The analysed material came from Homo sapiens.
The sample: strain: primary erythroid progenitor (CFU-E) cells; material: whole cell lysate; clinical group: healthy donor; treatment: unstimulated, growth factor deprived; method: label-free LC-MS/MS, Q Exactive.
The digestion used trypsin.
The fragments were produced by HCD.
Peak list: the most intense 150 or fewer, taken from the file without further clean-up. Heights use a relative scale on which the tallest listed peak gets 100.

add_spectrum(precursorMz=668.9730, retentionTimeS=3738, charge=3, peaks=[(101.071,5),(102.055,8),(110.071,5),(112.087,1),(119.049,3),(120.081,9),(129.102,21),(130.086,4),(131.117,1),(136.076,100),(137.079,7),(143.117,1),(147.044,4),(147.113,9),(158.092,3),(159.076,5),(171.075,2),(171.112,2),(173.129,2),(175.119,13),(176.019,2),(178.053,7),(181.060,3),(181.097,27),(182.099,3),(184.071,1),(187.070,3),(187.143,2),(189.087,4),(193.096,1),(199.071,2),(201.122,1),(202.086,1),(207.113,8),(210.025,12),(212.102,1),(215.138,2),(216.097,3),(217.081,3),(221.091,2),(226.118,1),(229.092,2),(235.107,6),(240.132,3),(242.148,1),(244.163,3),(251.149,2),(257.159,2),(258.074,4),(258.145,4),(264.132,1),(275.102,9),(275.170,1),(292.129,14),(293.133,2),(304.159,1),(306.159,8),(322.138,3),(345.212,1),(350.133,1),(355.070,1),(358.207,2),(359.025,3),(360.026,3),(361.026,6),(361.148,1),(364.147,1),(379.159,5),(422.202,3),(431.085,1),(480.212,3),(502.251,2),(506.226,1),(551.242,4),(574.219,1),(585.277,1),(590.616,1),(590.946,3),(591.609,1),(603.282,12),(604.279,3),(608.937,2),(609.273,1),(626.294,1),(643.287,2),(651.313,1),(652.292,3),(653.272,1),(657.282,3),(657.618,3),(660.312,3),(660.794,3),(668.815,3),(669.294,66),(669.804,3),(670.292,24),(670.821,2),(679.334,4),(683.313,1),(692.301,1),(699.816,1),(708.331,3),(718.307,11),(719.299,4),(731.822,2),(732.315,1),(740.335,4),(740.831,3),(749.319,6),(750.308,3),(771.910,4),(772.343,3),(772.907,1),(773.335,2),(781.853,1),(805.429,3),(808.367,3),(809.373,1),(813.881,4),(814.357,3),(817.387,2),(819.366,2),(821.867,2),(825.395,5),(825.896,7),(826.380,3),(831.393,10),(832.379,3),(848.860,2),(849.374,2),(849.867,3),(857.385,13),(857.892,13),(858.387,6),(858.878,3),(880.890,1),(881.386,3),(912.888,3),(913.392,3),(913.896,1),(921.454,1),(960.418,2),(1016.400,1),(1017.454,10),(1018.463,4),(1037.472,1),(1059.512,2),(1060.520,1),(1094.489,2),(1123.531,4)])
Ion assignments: 147.113 is y1 +K, 275.170 is y2 +Q, 422.202 is y3 +M(ox), 551.242 is y4 +E, 679.334 is y5 +K, 808.367 is y6 +E, 921.454 is y7 +L, 1123.531 is y9 +SD, 626.294 is y10^2 +Q, 683.313 is y11^2 +N, 740.335 is y12^2 +N, 813.881 is y13^2 +F, 857.385 is y14^2 +S, 292.129 is b2 +YQ, 379.159 is b3 +S, 129.102 is y1-H2O, 130.086 is y1-NH3, 257.159 is y2-H2O, 258.145 is y2-NH3, 358.207 is y3-CH4SO, 651.313 is y11-CH4SO^2, 731.822 is y12-NH3^2, 848.860 is y14-NH3^2, 912.888 is y15-NH3^2, 275.102 is b2-NH3, 361.148 is b3-H2O, 719.299 is b12-NH3^2, 264.132 is a2, 101.071 is Imm-Q, 102.055 is Imm-E, 120.081 is Imm-F, 136.076 is Imm-Y, 137.079 is Imm-Y iso1, 293.133 is b2 iso1, 740.831 is y12^2 iso1, 809.373 is y6 iso1, 857.892 is y14^2 iso1, 858.387 is y14^2 iso2, 913.392 is y15-NH3^2 iso1, 913.896 is y15-NH3^2 iso2
Sequences that fit:
- YQSFNNQSDLEKEM(ox)QK: 0.99
Bond coverage: 13 of 15
Species: Homo sapiens
Observed mass: 2003.897 Da
Residues whose order the peaks leave open: Y1-Q2, S8-D9